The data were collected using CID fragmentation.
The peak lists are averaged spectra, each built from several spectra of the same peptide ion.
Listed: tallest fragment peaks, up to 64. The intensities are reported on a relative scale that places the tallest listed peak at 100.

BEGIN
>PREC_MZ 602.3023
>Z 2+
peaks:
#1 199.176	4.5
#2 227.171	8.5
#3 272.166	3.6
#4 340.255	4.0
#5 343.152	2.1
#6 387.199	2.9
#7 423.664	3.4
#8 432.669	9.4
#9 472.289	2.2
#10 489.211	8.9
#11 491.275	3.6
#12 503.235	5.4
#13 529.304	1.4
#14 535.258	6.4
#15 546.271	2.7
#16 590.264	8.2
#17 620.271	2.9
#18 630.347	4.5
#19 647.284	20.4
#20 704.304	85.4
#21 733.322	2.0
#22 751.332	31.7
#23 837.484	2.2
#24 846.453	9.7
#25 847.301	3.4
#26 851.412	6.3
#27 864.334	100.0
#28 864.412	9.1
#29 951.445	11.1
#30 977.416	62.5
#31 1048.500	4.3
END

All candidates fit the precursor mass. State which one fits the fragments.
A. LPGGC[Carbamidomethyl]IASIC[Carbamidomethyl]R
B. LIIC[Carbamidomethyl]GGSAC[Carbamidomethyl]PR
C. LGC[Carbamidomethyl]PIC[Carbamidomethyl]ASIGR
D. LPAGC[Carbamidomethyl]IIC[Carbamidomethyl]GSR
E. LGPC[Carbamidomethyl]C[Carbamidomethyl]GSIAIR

Answer: B

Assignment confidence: 99%
Explained peaks: {"y8": 864.334, "y7": 704.304, "y9": 977.416, "y6": 647.284, "y8^2+": 432.669, "y9^2+": 489.211, "b2": 227.171, "y5": 590.264, "y4": 503.235, "a2": 199.176, "b3": 340.255, "y2": 272.166, "y8-NH3": 847.301, "y8-H2O^2+": 423.664, "int(IIC[Carbamidomethyl])": 387.199}